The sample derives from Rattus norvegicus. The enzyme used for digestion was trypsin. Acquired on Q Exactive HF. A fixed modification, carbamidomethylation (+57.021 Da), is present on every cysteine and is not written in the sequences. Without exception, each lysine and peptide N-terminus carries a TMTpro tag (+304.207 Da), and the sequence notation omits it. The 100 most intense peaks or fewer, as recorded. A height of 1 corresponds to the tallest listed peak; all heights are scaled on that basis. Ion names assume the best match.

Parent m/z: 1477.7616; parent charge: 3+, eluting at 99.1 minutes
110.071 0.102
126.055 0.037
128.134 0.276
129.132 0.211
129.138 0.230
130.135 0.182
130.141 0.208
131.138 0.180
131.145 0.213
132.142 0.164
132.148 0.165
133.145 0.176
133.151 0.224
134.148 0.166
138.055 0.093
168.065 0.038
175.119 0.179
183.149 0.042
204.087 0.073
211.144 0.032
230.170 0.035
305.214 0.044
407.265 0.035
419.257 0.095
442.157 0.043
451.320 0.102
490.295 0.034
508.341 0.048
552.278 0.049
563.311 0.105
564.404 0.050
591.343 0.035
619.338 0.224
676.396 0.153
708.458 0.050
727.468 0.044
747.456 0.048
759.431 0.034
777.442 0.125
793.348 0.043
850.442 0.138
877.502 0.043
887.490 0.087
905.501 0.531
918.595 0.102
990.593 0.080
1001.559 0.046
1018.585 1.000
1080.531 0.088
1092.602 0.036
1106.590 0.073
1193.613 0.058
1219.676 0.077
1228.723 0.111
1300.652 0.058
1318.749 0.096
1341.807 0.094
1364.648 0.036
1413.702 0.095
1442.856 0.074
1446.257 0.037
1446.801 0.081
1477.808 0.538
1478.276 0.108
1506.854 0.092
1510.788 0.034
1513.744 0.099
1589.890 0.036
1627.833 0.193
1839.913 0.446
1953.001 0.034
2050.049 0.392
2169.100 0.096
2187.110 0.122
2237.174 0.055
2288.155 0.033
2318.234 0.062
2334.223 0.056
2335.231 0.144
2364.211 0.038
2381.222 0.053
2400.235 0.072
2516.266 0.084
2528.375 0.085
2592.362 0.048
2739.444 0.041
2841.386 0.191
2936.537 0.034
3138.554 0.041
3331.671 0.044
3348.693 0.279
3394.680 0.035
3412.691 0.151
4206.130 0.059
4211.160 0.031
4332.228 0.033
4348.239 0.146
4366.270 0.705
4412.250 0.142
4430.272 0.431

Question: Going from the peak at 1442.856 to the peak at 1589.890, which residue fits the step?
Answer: Observed 147.034, residue mass 147.035, matched to methionine (M) with oxidation.

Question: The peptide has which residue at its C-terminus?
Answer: Arginine, R.

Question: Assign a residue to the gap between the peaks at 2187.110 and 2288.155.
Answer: The difference is 101.045, which corresponds to threonine (T), residue mass 101.048.

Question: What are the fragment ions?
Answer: y1 +R = 175.119; y4 +YVD = 552.278; y7 +GQI = 850.442; y9 +TE = 1080.531; y10 +I = 1193.613; y12 +GY = 1413.702; y14 +LT = 1627.833; y16 +PD = 1839.913; y17 +I = 1953.001; y18 +P = 2050.049; y19 +H = 2187.110; y20 +T = 2288.155; y22 +DI = 2516.266; b1 +N = 419.257; b3 +GS = 563.311; b4 +I = 676.396; b5 +T = 777.442; b6 +Q = 905.501; b7 +I = 1018.585; b9 +PI = 1228.723; b10 +L = 1341.807; b11 +T = 1442.856; b12 +M[Oxidation] = 1589.890; b21 = 2592.362; y19-H2O = 2169.100; y24-NH3(2+) = 1364.648; b5-H2O = 759.431; b6-H2O = 887.490; b7-NH3 = 1001.559; b19-CH4SO = 2318.234; b19-H2O = 2364.211; b21-CH4SO = 2528.375; a6 = 877.502; a7 = 990.593; internal IP-CO = 183.149; internal IP = 211.144; internal PNDD = 442.157; imm. H = 110.071; intact tag = 305.214; reporter ion = 128.134; reporter ion = 129.132; reporter ion = 129.138; reporter ion = 130.135; reporter ion = 130.141; reporter ion = 131.138; reporter ion = 131.145; reporter ion = 132.142; reporter ion = 132.148; reporter ion = 133.145; reporter ion = 133.151; reporter ion = 134.148

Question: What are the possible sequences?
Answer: NGSITQIPILTM[Oxidation]PNDDITHPIPDLTGYITEGQIYVDR, confident, 99%

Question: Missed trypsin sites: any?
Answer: None.

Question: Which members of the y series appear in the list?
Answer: y1, y4, y7, y9, y10, y12, y14, y16, y17, y18, y19, y20 and y22.

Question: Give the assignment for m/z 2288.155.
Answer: That's y20 at m/z 2288.155, in other words the last 20 residues (THPIPDLTGYITEGQIYVDR), charge 1+.